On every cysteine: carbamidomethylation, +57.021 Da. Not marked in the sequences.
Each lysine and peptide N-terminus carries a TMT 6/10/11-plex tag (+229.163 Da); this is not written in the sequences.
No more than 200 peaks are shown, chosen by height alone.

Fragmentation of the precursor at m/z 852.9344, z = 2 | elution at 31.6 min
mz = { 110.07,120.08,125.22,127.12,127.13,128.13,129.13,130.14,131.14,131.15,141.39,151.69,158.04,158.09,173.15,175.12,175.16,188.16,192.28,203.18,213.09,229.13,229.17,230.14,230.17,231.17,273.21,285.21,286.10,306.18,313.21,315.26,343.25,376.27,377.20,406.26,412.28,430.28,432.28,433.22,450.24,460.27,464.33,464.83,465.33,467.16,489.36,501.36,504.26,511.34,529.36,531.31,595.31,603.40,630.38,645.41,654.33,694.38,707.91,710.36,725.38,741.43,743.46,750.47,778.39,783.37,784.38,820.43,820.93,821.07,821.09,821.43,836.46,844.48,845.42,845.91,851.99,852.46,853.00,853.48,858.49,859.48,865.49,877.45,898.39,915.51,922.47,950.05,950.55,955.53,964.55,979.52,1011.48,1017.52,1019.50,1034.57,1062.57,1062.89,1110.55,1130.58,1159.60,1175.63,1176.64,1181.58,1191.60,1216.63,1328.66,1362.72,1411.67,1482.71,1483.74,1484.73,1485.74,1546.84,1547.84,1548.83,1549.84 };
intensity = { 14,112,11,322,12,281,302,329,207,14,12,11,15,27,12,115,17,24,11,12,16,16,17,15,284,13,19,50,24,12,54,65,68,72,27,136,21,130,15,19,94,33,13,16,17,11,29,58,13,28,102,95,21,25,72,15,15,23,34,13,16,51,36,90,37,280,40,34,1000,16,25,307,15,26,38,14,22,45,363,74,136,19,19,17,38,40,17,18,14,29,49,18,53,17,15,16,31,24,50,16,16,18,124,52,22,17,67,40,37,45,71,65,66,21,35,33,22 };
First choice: M(+15.99)FAVIDGFEGFAR
Certainty: secure, 99%
Modified residues: oxidation on M1; Molecular formula: C76[13C]4H118N17[15N]O21S; Precursor neutral mass: 1703.854 Da
Identified fragments:
| m/z | ion |
|---|---|
| 120.08 | Imm-F |
| 127.12 | reporter ion |
| 127.13 | reporter ion |
| 128.13 | reporter ion |
| 129.13 | reporter ion |
| 130.14 | reporter ion |
| 131.14 | reporter ion |
| 131.15 | reporter ion |
| 158.09 | y1-NH3 |
| 175.12 | y1 |
| 229.13 | y2-NH3 |
| 230.17 | tag ion |
| 231.17 | tag ion+i |
| 377.20 | b1 |
| 433.22 | y4-NH3 |
| 450.24 | y4 |
| 460.27 | b2-CH4SO |
| 531.31 | b3-CH4SO |
| 595.31 | b3 |
| 694.38 | b4 |
| 743.46 | b5-CH4SO |
| 783.37 | y7 |
| 784.38 | y7+i |
| 820.93 | precursor-CH4SO²⁺ |
| 821.43 | precursor-CH4SO²⁺+i |
| 858.49 | b6-CH4SO |
| 898.39 | y8 |
| 915.51 | b7-CH4SO |
| 922.47 | b6 |
| 979.52 | b7 |
| 1011.48 | y9 |
| 1062.57 | b8-CH4SO |
| 1110.55 | y10 |
| 1181.58 | y11 |
| 1328.66 | y12 |

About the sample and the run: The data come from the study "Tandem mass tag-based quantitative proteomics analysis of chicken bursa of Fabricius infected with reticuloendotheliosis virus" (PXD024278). Derived from Gallus gallus. Conditions of this sample: strain: specific-pathogen-free chicken; material: bursa of Fabricius; fraction: 5. The proteins were cleaved with trypsin. The instrument in this experiment was Q Exactive Plus; ions were fragmented by HCD.